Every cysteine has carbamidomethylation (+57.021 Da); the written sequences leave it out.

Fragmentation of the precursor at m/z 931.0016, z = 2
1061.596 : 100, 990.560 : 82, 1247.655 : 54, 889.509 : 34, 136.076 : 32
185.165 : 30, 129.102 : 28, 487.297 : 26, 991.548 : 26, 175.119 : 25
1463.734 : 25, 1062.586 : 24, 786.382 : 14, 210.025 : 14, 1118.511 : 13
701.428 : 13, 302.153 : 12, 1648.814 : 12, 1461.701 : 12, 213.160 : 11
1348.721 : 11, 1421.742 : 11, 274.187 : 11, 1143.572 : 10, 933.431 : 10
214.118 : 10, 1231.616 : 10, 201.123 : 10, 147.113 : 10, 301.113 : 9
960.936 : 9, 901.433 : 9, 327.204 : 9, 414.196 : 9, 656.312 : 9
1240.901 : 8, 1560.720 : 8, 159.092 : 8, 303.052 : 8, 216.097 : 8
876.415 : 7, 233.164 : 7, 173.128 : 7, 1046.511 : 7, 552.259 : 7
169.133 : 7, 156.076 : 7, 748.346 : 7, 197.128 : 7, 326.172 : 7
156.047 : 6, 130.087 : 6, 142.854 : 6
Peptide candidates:
- VLGGADTWATSTTIAGALR | 60%
- VLGGADTWATSTTLAGAIR | 30%
I/L variants: identical fragment masses.
Fragment ions for the leading candidate: 159.092 is W immonium | 175.119 is y1+ | 185.165 is a2+ | 213.160 is b2+ | 301.113 is int GGAD | 327.204 is b4+ | 487.297 is y5+ | 701.428 is y7+ | 889.509 is y9+ | 990.560 is y10+ | 1061.596 is y11+ | 1247.655 is y12+ | 1348.721 is y13+ | 1463.734 is y14+ | 1648.814 is y17+

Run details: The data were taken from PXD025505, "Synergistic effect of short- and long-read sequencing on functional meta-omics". Sample conditions: organism: human gut metagenome; material: feces; clinical group: healthy; extract: protein fraction from sequential DNA/RNA/protein extraction, in-gel tryptic digest. For digestion, trypsin was used. Measurements were performed with Q Exactive HF as the instrument.